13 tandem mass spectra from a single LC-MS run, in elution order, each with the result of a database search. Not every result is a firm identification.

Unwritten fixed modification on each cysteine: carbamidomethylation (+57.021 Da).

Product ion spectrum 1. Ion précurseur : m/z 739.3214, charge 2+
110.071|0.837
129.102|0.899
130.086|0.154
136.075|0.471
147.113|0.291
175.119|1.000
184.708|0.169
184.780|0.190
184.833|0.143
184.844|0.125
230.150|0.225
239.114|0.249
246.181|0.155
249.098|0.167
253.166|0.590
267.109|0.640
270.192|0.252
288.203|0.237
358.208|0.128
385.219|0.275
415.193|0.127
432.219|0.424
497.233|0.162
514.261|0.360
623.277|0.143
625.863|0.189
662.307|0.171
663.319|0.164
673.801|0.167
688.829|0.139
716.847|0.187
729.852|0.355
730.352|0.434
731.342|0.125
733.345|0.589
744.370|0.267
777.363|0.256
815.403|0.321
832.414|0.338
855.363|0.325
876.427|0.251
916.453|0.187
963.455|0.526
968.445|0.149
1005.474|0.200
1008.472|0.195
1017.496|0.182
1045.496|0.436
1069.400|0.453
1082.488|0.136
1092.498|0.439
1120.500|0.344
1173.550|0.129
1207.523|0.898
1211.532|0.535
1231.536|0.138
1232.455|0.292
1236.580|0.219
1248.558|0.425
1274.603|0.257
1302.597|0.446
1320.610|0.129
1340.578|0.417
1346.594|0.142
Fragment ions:
- immonium H, 110.071
- y1-H2O+, 129.102
- y1-NH3+, 130.086
- immonium Y, 136.075
- y1+, 147.113
- a2+, 239.114
- y2+, 246.181
- b2-H2O+, 249.098
- b2+, 267.109
- b5+, 623.277
- y8+, 855.363
- y9+, 968.445
- b10+, 1069.400
- y10+, 1082.488
- y11+, 1211.532
- b11+, 1232.455
- y12+, 1340.578
Top candidate: HEQ(deam)NIDCGGGYVK
Posterior probability: 90%
Alternatives: HEQN(deam)IDCGGGYVK [10%]
Modified residues: deamidation on Q3
Formula: C61H92N18O23S
Mass error: -1.4 ppm
Residues the ladder does not order: D6-G10

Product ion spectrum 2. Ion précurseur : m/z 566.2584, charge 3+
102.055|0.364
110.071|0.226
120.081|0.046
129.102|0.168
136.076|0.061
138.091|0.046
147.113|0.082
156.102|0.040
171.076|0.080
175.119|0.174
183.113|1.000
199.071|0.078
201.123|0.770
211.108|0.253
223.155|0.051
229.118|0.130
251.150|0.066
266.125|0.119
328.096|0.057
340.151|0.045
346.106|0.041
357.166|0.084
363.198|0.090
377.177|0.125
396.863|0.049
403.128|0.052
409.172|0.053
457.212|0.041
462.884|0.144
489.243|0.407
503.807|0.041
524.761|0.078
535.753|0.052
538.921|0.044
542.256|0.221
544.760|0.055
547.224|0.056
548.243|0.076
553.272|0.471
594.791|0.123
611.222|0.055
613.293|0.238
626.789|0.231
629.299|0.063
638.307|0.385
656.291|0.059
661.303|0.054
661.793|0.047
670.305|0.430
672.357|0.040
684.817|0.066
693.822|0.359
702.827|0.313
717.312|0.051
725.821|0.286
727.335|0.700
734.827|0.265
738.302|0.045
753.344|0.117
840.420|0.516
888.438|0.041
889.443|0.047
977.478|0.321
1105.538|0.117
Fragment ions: no assignments
Top candidate: no reliable match

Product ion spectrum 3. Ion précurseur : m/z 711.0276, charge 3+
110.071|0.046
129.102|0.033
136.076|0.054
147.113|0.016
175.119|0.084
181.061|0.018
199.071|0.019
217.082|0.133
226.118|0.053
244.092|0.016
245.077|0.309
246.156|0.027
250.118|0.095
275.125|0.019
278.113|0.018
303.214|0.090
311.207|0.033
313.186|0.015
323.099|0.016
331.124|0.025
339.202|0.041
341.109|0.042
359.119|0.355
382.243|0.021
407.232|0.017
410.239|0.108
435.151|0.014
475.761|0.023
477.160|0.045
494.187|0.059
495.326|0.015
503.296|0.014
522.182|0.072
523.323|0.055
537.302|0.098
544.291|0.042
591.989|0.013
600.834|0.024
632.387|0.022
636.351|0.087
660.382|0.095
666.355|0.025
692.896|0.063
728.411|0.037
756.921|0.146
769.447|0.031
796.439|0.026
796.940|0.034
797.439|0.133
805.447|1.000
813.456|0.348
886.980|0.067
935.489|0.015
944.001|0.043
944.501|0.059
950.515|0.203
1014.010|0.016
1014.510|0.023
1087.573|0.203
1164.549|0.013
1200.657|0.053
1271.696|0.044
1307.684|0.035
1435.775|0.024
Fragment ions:
- immonium H, 110.071
- immonium Y, 136.076
- y1+, 175.119
- a2+, 217.082
- PGA internal, 226.118
- Q(deam)N internal, 244.092
- b2+, 245.077
- NY-CO internal, 250.118
- HH internal, 275.125
- NY internal, 278.113
- y2+, 303.214
- GAIA internal, 313.186
- a3+, 331.124
- PGAI internal, 339.202
- b3-H2O+, 341.109
- b3+, 359.119
- y7++, 407.232
- PGAIA internal, 410.239
- y8++, 475.761
- a4+, 494.187
- y4+, 503.296
- b4+, 522.182
- PGAIAI internal, 523.323
- y9++, 544.291
- y10++, 600.834
- y11++, 636.351
- y12++, 692.896
- y13++, 728.411
- y14++, 756.921
- y15-NH3++, 796.940
- y15++, 805.447
- y7+, 813.456
- y16++, 886.980
- y17-NH3++, 935.489
- y17++, 944.001
- y17++ M+1, 944.501
- y8+, 950.515
- y9+, 1087.573
- y10+, 1200.657
- y11+, 1271.696
Top candidate: DQ(deam)NYPGAIAIHHPNVAEKR
Posterior probability: 70%
Alternatives: DQN(deam)YPGAIAIHHPNVAEKR [30%]

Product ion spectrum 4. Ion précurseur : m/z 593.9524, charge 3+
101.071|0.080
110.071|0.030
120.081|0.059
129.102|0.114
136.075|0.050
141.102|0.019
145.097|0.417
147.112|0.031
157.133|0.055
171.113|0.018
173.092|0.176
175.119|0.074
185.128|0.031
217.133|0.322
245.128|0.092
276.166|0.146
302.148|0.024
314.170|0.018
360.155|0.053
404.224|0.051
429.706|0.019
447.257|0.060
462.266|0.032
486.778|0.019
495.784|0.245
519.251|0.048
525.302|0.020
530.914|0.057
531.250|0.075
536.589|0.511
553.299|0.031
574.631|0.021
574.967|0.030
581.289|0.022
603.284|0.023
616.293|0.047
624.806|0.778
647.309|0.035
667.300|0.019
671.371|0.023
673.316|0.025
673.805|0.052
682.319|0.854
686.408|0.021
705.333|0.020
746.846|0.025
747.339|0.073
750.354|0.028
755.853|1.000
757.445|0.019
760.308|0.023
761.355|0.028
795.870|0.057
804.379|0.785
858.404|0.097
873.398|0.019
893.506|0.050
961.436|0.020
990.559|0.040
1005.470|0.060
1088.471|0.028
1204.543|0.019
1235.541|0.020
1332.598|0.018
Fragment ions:
- immonium Q, 101.071
- immonium F, 120.081
- a2+, 145.097
- b2+, 173.092
- y1+, 175.119
- PF-CO internal, 217.133
- PF internal, 245.128
- y2+, 276.166
- PFD internal, 360.155
- y3+, 404.224
- y7++, 429.706
- y4+, 519.251
- y13+++, 536.589
- y9++, 581.289
- PFDSR internal, 603.284
- y10-NH3++, 616.293
- y10++, 624.806
- y5+, 647.309
- y11-H2O++, 673.316
- y11-NH3++, 673.805
- y11++, 682.319
- y12-H2O++, 746.846
- y12-NH3++, 747.339
- PFDSRF internal, 750.354
- y12++, 755.853
- y6+, 761.355
- y13-NH3++, 795.870
- y13++, 804.379
- y7+, 858.404
- y8+, 1005.470
Top candidate: TAPFDSRFPNQN(deam)QTR
Posterior probability: 95%
Modified residues: deamidation on N12
Formula: C76H114N24O26
Mass error: +1.0 ppm
Residues the ladder does not order: T1-A2

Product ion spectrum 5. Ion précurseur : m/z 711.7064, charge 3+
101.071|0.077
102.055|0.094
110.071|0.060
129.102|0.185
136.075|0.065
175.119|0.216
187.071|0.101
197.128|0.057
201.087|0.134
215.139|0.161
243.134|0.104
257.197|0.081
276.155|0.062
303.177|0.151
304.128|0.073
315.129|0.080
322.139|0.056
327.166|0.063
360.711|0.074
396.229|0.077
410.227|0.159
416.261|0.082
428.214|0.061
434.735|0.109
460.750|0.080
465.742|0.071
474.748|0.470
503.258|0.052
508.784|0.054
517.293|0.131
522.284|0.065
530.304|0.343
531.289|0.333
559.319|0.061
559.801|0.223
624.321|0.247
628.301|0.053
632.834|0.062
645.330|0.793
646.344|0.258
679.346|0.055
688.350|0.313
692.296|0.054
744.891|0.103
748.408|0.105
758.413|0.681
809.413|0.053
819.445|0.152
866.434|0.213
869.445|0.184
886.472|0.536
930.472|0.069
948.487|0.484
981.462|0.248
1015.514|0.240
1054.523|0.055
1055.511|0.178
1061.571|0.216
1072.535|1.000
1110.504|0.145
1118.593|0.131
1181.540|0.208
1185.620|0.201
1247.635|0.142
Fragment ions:
- immonium Q, 101.071
- immonium E, 102.055
- immonium H, 110.071
- b2++, 129.102
- y1+, 175.119
- GE internal, 187.071
- AE internal, 201.087
- EL-CO internal, 215.139
- EL internal, 243.134
- b2+, 257.197
- y2+, 303.177
- GEQ internal, 315.129
- b8++, 410.227
- y3+, 416.261
- LGEQ internal, 428.214
- y7-H2O++, 434.735
- b9-H2O++, 465.742
- b9++, 474.748
- b10-H2O++, 522.284
- y4+, 530.304
- b10++, 531.289
- b11++, 559.801
- b12++, 624.321
- y5-NH3+, 628.301
- y5+, 645.330
- b13-H2O++, 679.346
- b13++, 688.350
- b14++, 744.891
- b7+, 748.408
- y6+, 758.413
- b8+, 819.445
- y7-NH3+, 869.445
- y7+, 886.472
- b9-H2O+, 930.472
- b9+, 948.487
- y8+, 1015.514
- y9-H2O+, 1054.523
- y9-NH3+, 1055.511
- b10+, 1061.571
- y9+, 1072.535
- b11+, 1118.593
- y10+, 1185.620
- b12+, 1247.635
Top candidate: KKHAD(-h2o)SVAELGEQIDNLQR
Posterior probability: 75%
Alternatives: KKHADS(-h2o)VAELGEQIDNLQR [5%]

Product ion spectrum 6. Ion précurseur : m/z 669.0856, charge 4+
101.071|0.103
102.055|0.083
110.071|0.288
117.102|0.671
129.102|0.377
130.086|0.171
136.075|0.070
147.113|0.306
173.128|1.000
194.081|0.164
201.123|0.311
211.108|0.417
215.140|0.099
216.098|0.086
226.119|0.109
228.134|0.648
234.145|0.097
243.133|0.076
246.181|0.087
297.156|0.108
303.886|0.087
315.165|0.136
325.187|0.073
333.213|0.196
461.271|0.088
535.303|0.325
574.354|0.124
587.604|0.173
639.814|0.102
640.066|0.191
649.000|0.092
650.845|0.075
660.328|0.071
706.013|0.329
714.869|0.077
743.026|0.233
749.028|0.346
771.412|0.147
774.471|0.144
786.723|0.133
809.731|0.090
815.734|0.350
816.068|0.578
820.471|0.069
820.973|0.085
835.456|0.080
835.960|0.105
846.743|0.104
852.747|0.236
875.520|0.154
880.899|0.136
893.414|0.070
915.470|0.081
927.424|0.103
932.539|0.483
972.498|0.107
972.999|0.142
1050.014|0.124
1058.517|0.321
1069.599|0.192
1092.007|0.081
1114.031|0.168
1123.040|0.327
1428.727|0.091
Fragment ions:
- immonium Q, 101.071
- immonium E, 102.055
- immonium H, 110.071
- y1-H2O+, 129.102
- y1-NH3+, 130.086
- y1+, 147.113
- SI-CO internal, 173.128
- SI internal, 201.123
- b2-NH3+, 211.108
- IE-CO internal, 215.140
- QS internal, 216.098
- b2+, 228.134
- IE internal, 243.133
- y2+, 246.181
- b3-H2O+, 297.156
- b3+, 315.165
- y3+, 333.213
- y4+, 461.271
- y10++, 535.303
- y5+, 574.354
- y19+++, 706.013
- y13++, 714.869
- y20+++, 749.028
- y14++, 771.412
- y7+, 774.471
- y21+++, 786.723
- y22+++, 815.734
- y22+++ M+1, 816.068
- y15++, 835.456
- y15++ M+1, 835.960
- y8+, 875.520
- y16++, 915.470
- y9+, 932.539
- y17++, 972.498
- y17++ M+1, 972.999
- y19-NH3++, 1050.014
- y19++, 1058.517
- y10+, 1069.599
- y20-H2O++, 1114.031
- y20++, 1123.040
- y13+, 1428.727
Top candidate: VQSIEGDNCKIETEHGTSILQSVK with an M+1 precursor
Posterior probability: 99%
Modified residues: only the fixed ones
Formula: C111H186N32O42S
Residues the ladder does not order: V1-Q2, G6-D7, E12-E14, S18-I19

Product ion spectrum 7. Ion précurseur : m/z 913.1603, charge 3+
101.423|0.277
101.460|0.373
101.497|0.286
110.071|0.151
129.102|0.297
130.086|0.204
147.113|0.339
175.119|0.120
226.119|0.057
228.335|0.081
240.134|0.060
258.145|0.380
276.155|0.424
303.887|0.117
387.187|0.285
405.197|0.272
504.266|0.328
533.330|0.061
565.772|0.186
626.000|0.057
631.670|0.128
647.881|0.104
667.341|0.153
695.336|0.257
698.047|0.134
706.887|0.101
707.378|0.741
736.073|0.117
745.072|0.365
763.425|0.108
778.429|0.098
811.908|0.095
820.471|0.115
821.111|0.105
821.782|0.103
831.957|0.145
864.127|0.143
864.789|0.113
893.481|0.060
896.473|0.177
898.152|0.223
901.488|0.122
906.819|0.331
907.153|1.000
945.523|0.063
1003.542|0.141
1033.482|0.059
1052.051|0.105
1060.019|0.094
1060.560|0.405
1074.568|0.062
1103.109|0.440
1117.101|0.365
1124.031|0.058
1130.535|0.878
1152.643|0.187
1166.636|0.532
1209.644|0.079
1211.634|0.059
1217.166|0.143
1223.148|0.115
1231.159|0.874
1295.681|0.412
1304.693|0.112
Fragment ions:
- immonium H, 110.071
- y1-H2O+, 129.102
- y1-NH3+, 130.086
- y1+, 147.113
- y2-H2O+, 258.145
- y2+, 276.155
- y3-H2O+, 387.187
- y3+, 405.197
- y4+, 504.266
- b9++, 533.330
- b11++, 647.881
- b14++, 763.425
- b15++, 831.957
- b16++, 896.473
- prec-H2O+++, 906.819
- prec-NH3+++, 907.153
- y8+, 945.523
- b18++, 1003.542
- b19-NH3++, 1052.051
- b19++, 1060.560
- y9+, 1074.568
- b20++, 1117.101
- b21++, 1166.636
- y10+, 1211.634
- b22++, 1231.159
- b23++, 1295.681
Top candidate: RRITPLSLQTQGSSHETLNIVEEK with an M+1 precursor
Posterior probability: 90%
Modified residues: none
Formula: C116H198N36O40
Residues the ladder does not order: R1-Q9, T10-Q11, G12-S14, T17-L18

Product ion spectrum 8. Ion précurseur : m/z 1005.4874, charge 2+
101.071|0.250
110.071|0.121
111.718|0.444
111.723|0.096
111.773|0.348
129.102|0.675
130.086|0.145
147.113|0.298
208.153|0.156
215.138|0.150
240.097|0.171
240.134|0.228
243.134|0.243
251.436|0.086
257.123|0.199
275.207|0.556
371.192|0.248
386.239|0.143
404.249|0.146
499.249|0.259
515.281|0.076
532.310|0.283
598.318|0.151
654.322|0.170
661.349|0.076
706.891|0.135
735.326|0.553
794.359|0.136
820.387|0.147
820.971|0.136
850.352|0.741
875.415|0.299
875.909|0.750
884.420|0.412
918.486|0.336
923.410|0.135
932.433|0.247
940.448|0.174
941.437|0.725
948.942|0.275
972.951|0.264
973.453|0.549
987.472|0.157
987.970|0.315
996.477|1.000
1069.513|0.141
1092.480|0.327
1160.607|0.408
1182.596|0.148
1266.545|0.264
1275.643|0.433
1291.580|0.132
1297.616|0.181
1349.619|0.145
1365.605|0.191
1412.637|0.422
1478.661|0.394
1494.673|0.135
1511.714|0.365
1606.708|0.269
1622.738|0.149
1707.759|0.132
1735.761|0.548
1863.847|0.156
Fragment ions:
- immonium Q, 101.071
- y1-H2O+, 129.102
- y1-NH3+, 130.086
- y1+, 147.113
- a2+, 215.138
- b2+, 243.134
- QQ internal, 257.123
- y2+, 275.207
- b3+, 371.192
- y3-H2O+, 386.239
- y3+, 404.249
- b4+, 499.249
- y4-NH3+, 515.281
- y4+, 532.310
- b5+, 598.318
- y5+, 661.349
- b6+, 735.326
- y14++, 820.387
- b7+, 850.352
- y15-H2O++, 875.415
- y15-NH3++, 875.909
- y15++, 884.420
- y8+, 918.486
- b16++, 932.433
- y16++, 948.942
- prec-H2O++, 996.477
- b9+, 1092.480
- y10+, 1160.607
- y11+, 1275.643
- b12+, 1349.619
- y12+, 1412.637
- b13+, 1478.661
- y13+, 1511.714
- b14+, 1606.708
- y14-NH3+, 1622.738
- a15+, 1707.759
- b15+, 1735.761
- b16+, 1863.847
Top candidate: LEQQVDDLEGSLEQEKK with a sodium ion in place of a proton (+21.982 Da) (unlocalised)
Posterior probability: 90%

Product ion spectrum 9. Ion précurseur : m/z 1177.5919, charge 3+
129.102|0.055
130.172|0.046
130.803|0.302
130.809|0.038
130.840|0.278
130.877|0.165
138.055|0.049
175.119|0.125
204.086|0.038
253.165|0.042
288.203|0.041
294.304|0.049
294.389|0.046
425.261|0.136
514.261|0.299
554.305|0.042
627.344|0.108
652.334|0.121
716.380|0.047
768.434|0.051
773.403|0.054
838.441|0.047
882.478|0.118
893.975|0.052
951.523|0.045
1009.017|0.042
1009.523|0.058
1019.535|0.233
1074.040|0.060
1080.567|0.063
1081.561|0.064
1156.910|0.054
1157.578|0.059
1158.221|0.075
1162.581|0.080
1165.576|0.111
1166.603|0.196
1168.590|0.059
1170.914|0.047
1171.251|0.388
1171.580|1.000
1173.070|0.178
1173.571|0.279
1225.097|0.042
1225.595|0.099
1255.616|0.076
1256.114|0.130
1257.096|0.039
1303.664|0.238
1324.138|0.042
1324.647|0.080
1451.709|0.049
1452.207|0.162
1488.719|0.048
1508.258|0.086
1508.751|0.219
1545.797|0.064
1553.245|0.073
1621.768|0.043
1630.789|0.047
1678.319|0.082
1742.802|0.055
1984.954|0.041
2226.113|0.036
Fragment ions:
- y1+, 175.119
- b2-NH3+, 253.165
- y2+, 288.203
- y3+, 425.261
- b4+, 514.261
- y4+, 554.305
- b5+, 627.344
- y10++, 652.334
- y11++, 716.380
- y6+, 768.434
- y12++, 773.403
- b7+, 838.441
- y7+, 882.478
- y14++, 893.975
- b8+, 951.523
- y16++, 1009.017
- y16++ M+1, 1009.523
- y8+, 1019.535
- b9+, 1080.567
- b9+ M+1, 1081.561
- y9+, 1166.603
- prec-H2O+++, 1170.914
- prec-NH3+++, 1171.251
- prec-NH3+++ M+1, 1171.580
- b20-H2O++, 1173.070
- b20-NH3++, 1173.571
- y20++, 1225.097
- y20++ M+1, 1225.595
- b21++, 1255.616
- b21++ M+1, 1256.114
- y10+, 1303.664
- b22++, 1324.138
- b22++ M+1, 1324.647
- y24++, 1451.709
- y24++ M+1, 1452.207
- y25++, 1508.258
- y25++ M+1, 1508.751
- y12+, 1545.797
- y27-NH3++, 1621.768
- b15+, 1742.802
Top candidate: IREDLPNLESSEETEQINKHFHNTLEHLR with an M+2 precursor
Posterior probability: 99%
Modified residues: none
Formula: C151H238N46O52
Residues the ladder does not order: I1-D4, P6-N7, S10-E13, T14-E15, Q16-I17, T24-L25

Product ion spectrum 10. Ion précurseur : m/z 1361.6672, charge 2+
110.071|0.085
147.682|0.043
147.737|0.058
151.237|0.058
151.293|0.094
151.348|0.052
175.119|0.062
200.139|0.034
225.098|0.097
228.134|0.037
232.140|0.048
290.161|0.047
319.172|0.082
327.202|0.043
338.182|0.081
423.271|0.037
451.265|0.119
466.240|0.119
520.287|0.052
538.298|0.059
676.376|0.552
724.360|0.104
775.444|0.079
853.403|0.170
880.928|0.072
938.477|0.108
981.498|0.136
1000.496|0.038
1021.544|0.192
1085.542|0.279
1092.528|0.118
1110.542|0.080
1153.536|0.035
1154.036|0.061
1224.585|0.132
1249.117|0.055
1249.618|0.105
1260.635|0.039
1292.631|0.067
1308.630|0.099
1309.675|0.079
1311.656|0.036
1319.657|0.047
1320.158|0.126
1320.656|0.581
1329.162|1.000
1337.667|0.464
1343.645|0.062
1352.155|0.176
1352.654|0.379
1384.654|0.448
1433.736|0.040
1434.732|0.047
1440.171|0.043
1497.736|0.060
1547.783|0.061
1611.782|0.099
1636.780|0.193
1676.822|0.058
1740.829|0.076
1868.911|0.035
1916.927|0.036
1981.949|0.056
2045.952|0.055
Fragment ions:
- immonium H, 110.071
- y1+, 175.119
- NL-CO internal, 200.139
- b2+, 225.098
- NL internal, 228.134
- y2+, 232.140
- y3+, 319.172
- b3+, 338.182
- a4+, 423.271
- b4+, 451.265
- y4+, 466.240
- b5-H2O+, 520.287
- b5+, 538.298
- y6+, 676.376
- b7+, 724.360
- y7+, 775.444
- b8+, 853.403
- b9+, 981.498
- y9-CH4SO+, 1021.544
- y9+, 1085.542
- b10+, 1110.542
- b11+, 1224.585
- y22++, 1249.117
- y22++ M+1, 1249.618
- y23-CH4SO++, 1260.635
- y23++, 1292.631
- a12+, 1309.675
- b12-H2O+, 1319.657
- y12-CH4SO+, 1320.656
- prec-CH4SO++, 1329.162
- b12+, 1337.667
- prec-H2O++, 1352.155
- prec-NH3++, 1352.654
- y12+, 1384.654
- y13-CH4SO+, 1433.736
- b13+, 1434.732
- y13+, 1497.736
- y14-CH4SO+, 1547.783
- y14+, 1611.782
- b15+, 1636.780
- y15-CH4SO+, 1676.822
- y15+, 1740.829
- y16+, 1868.911
- b18-CH4SO+, 1981.949
- b18+, 2045.952
Top candidate: HSLLSGEEKENLPSDYM(ox)VPIFSGR with an M+1 precursor
Posterior probability: 99%
Modified residues: oxidation on M17
Formula: C119H185N31O40S
Residues the ladder does not order: G6-E7, S14-D15, Y16-M17, P19-I20

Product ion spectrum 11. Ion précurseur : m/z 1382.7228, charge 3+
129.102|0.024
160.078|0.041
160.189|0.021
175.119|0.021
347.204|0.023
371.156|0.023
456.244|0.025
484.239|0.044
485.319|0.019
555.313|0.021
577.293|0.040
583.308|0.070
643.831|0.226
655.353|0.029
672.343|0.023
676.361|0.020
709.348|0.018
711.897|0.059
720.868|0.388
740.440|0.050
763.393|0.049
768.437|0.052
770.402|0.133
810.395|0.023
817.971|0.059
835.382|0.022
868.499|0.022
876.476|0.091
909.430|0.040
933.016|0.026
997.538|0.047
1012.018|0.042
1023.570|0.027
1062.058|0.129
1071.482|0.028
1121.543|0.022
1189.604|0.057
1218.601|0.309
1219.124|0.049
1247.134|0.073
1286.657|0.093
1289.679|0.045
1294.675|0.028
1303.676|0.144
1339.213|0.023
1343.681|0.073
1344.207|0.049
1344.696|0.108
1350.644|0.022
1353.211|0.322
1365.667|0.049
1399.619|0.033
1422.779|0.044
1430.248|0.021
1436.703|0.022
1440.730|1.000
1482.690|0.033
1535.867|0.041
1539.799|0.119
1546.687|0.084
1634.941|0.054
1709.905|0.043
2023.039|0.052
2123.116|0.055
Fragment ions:
- y1+, 175.119
- y3+, 347.204
- PSEG internal, 371.156
- PSEGI internal, 484.239
- b4+, 485.319
- y5+, 577.293
- PSEGIV internal, 583.308
- y12++, 643.831
- b12++, 655.353
- y13++, 672.343
- y6+, 676.361
- b13++, 711.897
- y14++, 720.868
- b7+, 740.440
- y7+, 763.393
- b14++, 768.437
- y15++, 770.402
- b15++, 817.971
- b16++, 868.499
- y8+, 876.476
- b17++, 933.016
- b18++, 997.538
- y20++, 1012.018
- b9+, 1023.570
- b19++, 1062.058
- y11+, 1189.604
- b23++, 1247.134
- y12+, 1286.657
- b24-H2O++, 1294.675
- b24++, 1303.676
- y13+, 1343.681
- b25-H2O++, 1344.207
- b25-NH3++, 1344.696
- b25++, 1353.211
- b13+, 1422.779
- b27++, 1430.248
- y14+, 1440.730
- b14+, 1535.867
- y15+, 1539.799
- b15+, 1634.941
- y17+, 1709.905
- y20+, 2023.039
- b19+, 2123.116
Top candidate: LKSRPSAPWTGQIIVTEEEPSEGIVPGPPTDLSVTEATR with an M+1 precursor
Posterior probability: 99%
Modified residues: none
Formula: C182H294N48O62
Residues the ladder does not order: L1-R4, P5-A7, P8-W9, T10-Q12, P20-E22, P29-D31, T35-E36, A37-T38

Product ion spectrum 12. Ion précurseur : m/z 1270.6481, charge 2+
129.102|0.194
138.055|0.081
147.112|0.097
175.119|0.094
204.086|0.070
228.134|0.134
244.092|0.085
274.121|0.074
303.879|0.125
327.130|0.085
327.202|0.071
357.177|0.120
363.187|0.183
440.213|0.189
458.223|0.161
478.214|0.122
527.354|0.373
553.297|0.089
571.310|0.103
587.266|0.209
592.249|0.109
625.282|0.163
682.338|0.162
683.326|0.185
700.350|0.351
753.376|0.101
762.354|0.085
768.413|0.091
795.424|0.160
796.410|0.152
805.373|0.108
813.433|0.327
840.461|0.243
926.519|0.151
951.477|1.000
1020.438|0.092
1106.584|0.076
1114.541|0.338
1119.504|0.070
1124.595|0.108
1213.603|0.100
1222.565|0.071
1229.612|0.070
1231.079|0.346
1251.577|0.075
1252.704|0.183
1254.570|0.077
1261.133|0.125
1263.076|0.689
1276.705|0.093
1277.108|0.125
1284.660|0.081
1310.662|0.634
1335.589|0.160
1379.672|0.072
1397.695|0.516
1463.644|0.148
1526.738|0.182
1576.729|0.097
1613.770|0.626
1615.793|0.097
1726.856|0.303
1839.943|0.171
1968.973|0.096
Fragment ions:
- y1-H2O+, 129.102
- y1+, 147.112
- b2+, 228.134
- NE internal, 244.092
- PTK internal, 327.202
- b3+, 357.177
- y3+, 363.187
- b4-H2O+, 440.213
- b4+, 458.223
- y4+, 478.214
- b5-H2O+, 553.297
- b5+, 571.310
- y5+, 625.282
- b6-H2O+, 682.338
- b6-NH3+, 683.326
- b6+, 700.350
- y6+, 753.376
- b7-H2O+, 795.424
- b7-NH3+, 796.410
- b7+, 813.433
- b8+, 926.519
- y8+, 951.477
- y9+, 1114.541
- y10+, 1213.603
- prec-H2O++, 1261.133
- y11+, 1310.662
- y12-H2O+, 1379.672
- y12+, 1397.695
- y13+, 1526.738
- y14+, 1613.770
- y15+, 1726.856
- y16+, 1839.943
- y17+, 1968.973
Top candidate: INETLELLSESPVYPTKFDSEK with an M+1 precursor
Posterior probability: 99%
Modified residues: none
Formula: C114H179N25O40
Residues the ladder does not order: I1-N2, P15-T16, S20-E21

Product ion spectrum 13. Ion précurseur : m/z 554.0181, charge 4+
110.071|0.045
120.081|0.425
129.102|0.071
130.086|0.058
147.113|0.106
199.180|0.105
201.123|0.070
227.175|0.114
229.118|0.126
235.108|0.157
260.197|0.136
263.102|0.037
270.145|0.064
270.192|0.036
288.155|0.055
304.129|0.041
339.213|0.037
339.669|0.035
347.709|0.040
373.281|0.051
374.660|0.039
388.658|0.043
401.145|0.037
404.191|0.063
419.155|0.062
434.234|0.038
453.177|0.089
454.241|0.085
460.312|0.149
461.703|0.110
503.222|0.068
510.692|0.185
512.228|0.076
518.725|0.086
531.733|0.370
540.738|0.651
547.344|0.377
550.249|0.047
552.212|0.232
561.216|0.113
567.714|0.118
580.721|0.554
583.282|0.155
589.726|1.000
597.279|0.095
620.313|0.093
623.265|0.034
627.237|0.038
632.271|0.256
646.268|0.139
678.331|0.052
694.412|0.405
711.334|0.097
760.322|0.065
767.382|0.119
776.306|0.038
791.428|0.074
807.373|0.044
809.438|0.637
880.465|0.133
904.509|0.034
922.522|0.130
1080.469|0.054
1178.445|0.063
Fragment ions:
- immonium H, 110.071
- immonium F, 120.081
- y1-H2O+, 129.102
- y1-NH3+, 130.086
- y1+, 147.113
- IL-CO internal, 199.180
- SL internal, 201.123
- IL internal, 227.175
- LD internal, 229.118
- FS internal, 235.108
- y2+, 260.197
- DF internal, 263.102
- SSL-H2O internal, 270.145
- b2+, 270.192
- SSL internal, 288.155
- b3-H3PO4+, 339.213
- b6-H3PO4++, 339.669
- y6++, 347.709
- y3+, 373.281
- b6++, 388.658
- b7-H3PO4++, 404.191
- b7++, 453.177
- b4-H3PO4+, 454.241
- y4+, 460.312
- b8-H3PO4++, 461.703
- b8++, 510.692
- b9-H3PO4++, 512.228
- b10-H3PO4++, 540.738
- y5+, 547.344
- b4+, 552.212
- b9++, 561.216
- b10-H2O++, 580.721
- b10++, 589.726
- b11-H3PO4++, 597.279
- b11++, 646.268
- b6-H3PO4+, 678.331
- y6+, 694.412
- b13-H3PO4++, 711.334
- b13++, 760.322
- b6+, 776.306
- y7-H2O+, 791.428
- b7-H3PO4+, 807.373
- y7+, 809.438
- y8-H2O+, 904.509
- y8+, 922.522
- b10-H3PO4+, 1080.469
- b10+, 1178.445
Top candidate: RIS(ph)DSHEDTGILDFSSLLK
Posterior probability: 95%
Modified residues: phosphorylation on S3
Formula: C92H150N25O36P
Mass error: +0.9 ppm
Residues the ladder does not order: R1-I2, S3-D4, S5-H6

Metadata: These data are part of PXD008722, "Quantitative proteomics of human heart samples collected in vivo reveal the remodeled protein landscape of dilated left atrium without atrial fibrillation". The sample analysed here came from Homo sapiens. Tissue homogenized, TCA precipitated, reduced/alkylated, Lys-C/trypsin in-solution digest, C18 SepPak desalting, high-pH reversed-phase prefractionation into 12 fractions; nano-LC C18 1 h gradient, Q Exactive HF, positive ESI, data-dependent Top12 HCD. Recorded for this sample: material: right atrium biopsy; clinical group: mitral valve regurgitation; fraction: 8. Proteolysis: trypsin. Fragmentation method: HCD.